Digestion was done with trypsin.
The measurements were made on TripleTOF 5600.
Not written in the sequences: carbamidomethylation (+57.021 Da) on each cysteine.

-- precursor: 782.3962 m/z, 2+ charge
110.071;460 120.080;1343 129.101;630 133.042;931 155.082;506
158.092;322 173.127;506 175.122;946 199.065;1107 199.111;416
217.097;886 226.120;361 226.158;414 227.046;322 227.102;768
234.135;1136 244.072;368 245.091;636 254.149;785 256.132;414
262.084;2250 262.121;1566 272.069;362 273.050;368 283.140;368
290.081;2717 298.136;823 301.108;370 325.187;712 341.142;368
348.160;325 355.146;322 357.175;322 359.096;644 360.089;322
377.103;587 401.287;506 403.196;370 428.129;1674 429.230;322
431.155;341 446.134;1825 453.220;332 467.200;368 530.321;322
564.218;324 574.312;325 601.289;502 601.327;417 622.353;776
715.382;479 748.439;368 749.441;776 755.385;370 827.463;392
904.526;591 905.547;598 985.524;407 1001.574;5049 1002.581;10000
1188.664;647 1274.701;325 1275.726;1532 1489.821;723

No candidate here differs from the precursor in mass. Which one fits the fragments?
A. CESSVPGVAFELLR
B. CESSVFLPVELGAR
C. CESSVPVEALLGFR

Selected: A, CESSVPGVAFELLR.

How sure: 0.99
Assignments:
imm. F	120.080
a1	133.042
y1-NH3	158.092
y1	175.122
int. VPG	254.149
a2	262.084
b2-H2O	272.069
b2	290.081
int. PGVA	325.187
b3-H2O	359.096
y3	401.287
b4-H2O	446.134
y4	530.321
y6	748.439
y8	904.526
y9	1001.574
y12	1274.701